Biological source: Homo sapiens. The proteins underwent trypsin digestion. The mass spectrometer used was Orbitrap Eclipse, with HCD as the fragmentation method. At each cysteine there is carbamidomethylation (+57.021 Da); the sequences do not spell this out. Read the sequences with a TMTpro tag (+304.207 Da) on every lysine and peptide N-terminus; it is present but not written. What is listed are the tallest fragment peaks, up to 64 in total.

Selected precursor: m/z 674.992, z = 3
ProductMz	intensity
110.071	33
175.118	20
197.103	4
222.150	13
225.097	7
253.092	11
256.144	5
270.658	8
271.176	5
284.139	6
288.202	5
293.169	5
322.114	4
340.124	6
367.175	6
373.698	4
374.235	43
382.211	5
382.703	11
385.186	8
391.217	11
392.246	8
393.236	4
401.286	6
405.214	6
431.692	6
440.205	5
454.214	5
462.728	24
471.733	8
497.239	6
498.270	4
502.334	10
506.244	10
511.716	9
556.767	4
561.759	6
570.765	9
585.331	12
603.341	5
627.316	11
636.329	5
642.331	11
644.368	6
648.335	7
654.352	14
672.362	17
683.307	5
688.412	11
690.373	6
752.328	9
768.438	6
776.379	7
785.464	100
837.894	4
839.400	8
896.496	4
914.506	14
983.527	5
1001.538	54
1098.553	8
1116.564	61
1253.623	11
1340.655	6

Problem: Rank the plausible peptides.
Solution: S(ph)PNSHDSEPWTLLR (0.99)

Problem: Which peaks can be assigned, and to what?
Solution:
y1 175.118
y2 288.202
y3 401.286
y4 502.334
y5 688.412
y6 785.464
y6^2 393.236
y7 914.506
y8 1001.538
y9 1116.564
y10 1253.623
y10^2 627.316
y11 1340.655
y13^2 776.379
b3 683.307
b6^2 511.716
y2-NH3 271.176
y6-NH3 768.438
y7-H2O 896.496
y8-H2O 983.527
y9-H2O 1098.553
b3-H3PO4 585.331
b4-H3PO4 672.362
b4-H2O 752.328
b5-H3PO4^2 405.214
b6-H3PO4^2 462.728
b7-H3PO4^2 506.244
b8-H3PO4^2 570.765
parent-H3PO4^3 642.331
int SH-CO 197.103
int SH 225.097
int HD 253.092
int PW-CO 256.144
int PW 284.139
int SHD-H2O 322.114
int SHD 340.124
int PWT-H2O 367.175
int PWT 385.186
int PWTL 498.270
imm H 110.071

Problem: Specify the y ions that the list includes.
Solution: y1, y2, y3, y4, y5, y6, y7, y8, y9, y10, y11 and y13.

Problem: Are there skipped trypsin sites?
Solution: Zero missed sites.

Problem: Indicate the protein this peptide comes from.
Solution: Calmodulin-regulated spectrin-associated protein 1 (CAMSAP1, Q5T5Y3), residues 722 to 735.

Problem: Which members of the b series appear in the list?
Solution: b3 and b6.